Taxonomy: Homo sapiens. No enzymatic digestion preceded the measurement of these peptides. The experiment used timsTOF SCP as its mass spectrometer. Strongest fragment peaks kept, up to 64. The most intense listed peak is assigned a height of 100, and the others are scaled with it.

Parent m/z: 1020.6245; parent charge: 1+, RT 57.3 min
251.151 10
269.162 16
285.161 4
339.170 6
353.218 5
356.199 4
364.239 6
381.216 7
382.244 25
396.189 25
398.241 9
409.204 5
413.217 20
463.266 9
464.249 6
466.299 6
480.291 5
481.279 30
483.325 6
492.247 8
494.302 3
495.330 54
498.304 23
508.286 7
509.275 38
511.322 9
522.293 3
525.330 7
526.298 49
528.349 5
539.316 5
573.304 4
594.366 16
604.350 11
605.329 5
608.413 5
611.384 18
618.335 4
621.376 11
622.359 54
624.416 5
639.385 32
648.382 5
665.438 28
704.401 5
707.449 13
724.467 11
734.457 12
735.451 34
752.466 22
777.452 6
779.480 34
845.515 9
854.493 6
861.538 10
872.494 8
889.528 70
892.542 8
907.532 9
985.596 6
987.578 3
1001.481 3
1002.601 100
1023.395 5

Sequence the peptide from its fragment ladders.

The precursor ion (m/z 1020.6245, charge 1+) has a neutral mass of 1019.617 Da.

y series, read from the C-terminus, starting from water plus a proton (19.018):
y2 269.162: +250.144 = a gap (could be H + L/I, in either order)
y3 382.244: +113.082 = L/I
y4 495.330: +113.086 = L/I
y5 608.413: +113.083 = L/I
y6 665.438: +57.025 = G
y7 779.480: +114.042 = N
Delta mass, final y ion to intact peptide (MH+): 241.14 = a gap (could be L/I + Q, in either order)

b series, N-terminal end first, starting from the mass of a proton (1.007):
b(n) 356.199: +355.192 = residues not identified by this step
b(n) 413.217: +57.018 = G
b(n) 526.298: +113.081 = L/I
b(n) 639.385: +113.087 = L/I
b(n) 752.466: +113.081 = L/I
b(n) 889.528: +137.062 = H
Mass difference, last b ion to MH+ minus H2O: 113.09 = L/I

Result: [241.14 Da]NGLLLHL, incomplete where a mass is shown. Mass does not tell L from I, so L stands for either.

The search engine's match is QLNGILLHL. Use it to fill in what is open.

241.14 = QL (calculated 241.143)
Total: 1019.613 Da calculated, 1019.617 Da from the precursor.

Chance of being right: 99%
Annotation: 269.16 -> y2; 382.24 -> y3; 495.33 -> y4; 608.41 -> y5; 665.44 -> y6; 779.48 -> y7; 356.20 -> b3; 413.22 -> b4; 526.30 -> b5; 639.39 -> b6; 752.47 -> b7; 889.53 -> b8; 251.15 -> y2-H2O; 364.24 -> y3-H2O; 396.19 -> b4-NH3; 508.29 -> b5-H2O; 509.28 -> b5-NH3; 621.38 -> b6-H2O; 622.36 -> b6-NH3; 734.46 -> b7-H2O; 735.45 -> b7-NH3; 872.49 -> b8-NH3; 498.30 -> a5; 611.38 -> a6; 724.47 -> a7; 861.54 -> a8; 1002.60 -> parent-H2O; 285.16 -> internal LNG; 398.24 -> internal LNGI